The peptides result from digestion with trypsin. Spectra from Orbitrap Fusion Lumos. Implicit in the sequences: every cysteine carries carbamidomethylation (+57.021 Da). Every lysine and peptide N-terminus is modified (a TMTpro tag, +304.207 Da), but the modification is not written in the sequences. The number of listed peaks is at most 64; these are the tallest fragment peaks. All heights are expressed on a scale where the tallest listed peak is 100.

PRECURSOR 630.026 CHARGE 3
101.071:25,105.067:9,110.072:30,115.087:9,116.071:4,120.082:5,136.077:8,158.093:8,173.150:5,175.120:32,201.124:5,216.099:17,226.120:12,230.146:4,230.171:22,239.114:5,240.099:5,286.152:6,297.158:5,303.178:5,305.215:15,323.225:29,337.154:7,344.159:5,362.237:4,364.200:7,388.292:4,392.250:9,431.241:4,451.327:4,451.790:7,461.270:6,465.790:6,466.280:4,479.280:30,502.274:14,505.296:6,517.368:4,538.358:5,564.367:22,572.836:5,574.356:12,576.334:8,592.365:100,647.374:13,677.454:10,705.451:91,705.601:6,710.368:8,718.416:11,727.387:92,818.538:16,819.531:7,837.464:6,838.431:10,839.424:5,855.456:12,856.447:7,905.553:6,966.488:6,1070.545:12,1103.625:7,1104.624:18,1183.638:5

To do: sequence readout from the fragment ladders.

Charge 3+ and m/z 630.026 put the neutral mass of the precursor at 1887.056 Da.

From a start of water plus a proton (19.018), the y ions read from the C-terminal end:
y1 175.120: +156.102 = R
y2 303.178: +128.058 = Q
y3 431.241: +128.063 = Q
y4 502.274: +71.033 = A
y6 727.387: +225.113 = perhaps P + Q (order unknown)
y7 855.456: +128.069 = Q
y9 1070.545: +215.089 = perhaps N + T, or Q + S (order unknown)
y10 1183.638: +113.093 = L/I
Spacing between the final y ion and MH+: 704.43 = a stretch that the mass alone does not identify

b series | from N-terminus | start H+ (1.007):
b1 392.250: +391.243 = S with the terminal +304.21
b2 479.280: +87.030 = S
b3 592.365: +113.085 = L/I
b4 705.451: +113.086 = L/I
b5 818.538: +113.087 = L/I
b6 905.553: +87.015 = S

Across the two ladders, b 905.553 to the complement of y 855.456: 128.06 = Q

So far the sequence reads SSLLLSQQ[225.113 Da]AQQR, with masses in place of the unread parts. Mass does not tell L from I, so L stands for either.

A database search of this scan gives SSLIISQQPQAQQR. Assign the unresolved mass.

225.113 Da is PQ, whose residues add up to 225.111.
Whole peptide: calculated 1887.050 Da, measured 1887.056.

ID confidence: almost certain, 99%
Annotation: 101.07 -> imm(Q), 158.09 -> y1-NH3, 175.12 -> y1, 201.12 -> int(SL), 216.10 -> int(SQ), 226.12 -> int(QP), 286.15 -> y2-NH3, 297.16 -> int(PQA), 303.18 -> y2, 305.22 -> cleaved tag, 344.16 -> int(SQQ), 364.20 -> y6^2+, 392.25 -> b1, 431.24 -> y3, 461.27 -> b2-H2O, 479.28 -> b2, 502.27 -> y4, 564.37 -> a3, 574.36 -> b3-H2O, 592.37 -> b3, 677.45 -> a4, 705.45 -> b4, 710.37 -> y6-NH3, 727.39 -> y6, 818.54 -> b5, 838.43 -> y7-NH3, 855.46 -> y7, 905.55 -> b6, 966.49 -> y8-NH3, 1070.55 -> y9, 1183.64 -> y10